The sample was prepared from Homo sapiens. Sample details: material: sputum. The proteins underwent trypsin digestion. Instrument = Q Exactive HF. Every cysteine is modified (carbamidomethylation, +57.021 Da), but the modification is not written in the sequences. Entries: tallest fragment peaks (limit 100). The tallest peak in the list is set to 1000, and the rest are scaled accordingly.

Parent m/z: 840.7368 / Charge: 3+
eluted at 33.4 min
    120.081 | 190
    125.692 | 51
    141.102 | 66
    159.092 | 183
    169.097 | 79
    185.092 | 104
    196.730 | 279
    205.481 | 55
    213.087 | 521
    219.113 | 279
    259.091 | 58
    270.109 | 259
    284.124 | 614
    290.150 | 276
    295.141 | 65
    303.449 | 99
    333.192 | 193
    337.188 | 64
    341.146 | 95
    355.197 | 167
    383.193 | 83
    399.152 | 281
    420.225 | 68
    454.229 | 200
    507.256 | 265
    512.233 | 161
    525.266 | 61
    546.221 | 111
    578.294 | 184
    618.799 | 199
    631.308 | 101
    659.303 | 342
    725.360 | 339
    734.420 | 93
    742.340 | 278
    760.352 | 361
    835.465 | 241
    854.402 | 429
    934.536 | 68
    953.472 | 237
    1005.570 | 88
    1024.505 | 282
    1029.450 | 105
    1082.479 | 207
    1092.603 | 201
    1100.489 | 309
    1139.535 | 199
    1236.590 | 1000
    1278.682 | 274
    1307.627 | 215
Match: PADDFLTPDGALAPDAVEFASSWK
Estimated confidence: confident
Also possible: none
Modifications: none
Chemical formula: C115H166N26O38
Mass error: +1.2 ppm
Share of listed intensity explained: 81%
Protein: IgGFc-binding protein (FCGBP, Q9Y6R7)
Taxon: Homo sapiens
Observed mass: 2519.189 Da
Ions assigned:
y2 +WK: 333.192
y3 +S: 420.225
y4 +S: 507.256
y5 +A: 578.294
y6 +F: 725.360
y7 +E: 854.402
y8 +V: 953.472
y9 +A: 1024.505
y10 +D: 1139.535
y11 +P: 1236.590
y11²⁺: 618.799
y12 +A: 1307.627
b2 +PA: 169.097
b3 +D: 284.124
b4 +D: 399.152
b5 +F: 546.221
b6 +L: 659.303
b7 +T: 760.352
b10 +PDG: 1029.450
b11 +A: 1100.489
b7-H2O: 742.340
b11-H2O: 1082.479
a2: 141.102
a6: 631.308
internal PD-CO: 185.092
internal PD: 213.087
internal FA: 219.113
internal PDG: 270.109
internal PDGA: 341.146
internal PDAV: 383.193
internal PDGAL: 454.229
internal PDAVE: 512.233
internal PDGALA: 525.266
immonium F: 120.081
immonium W: 159.092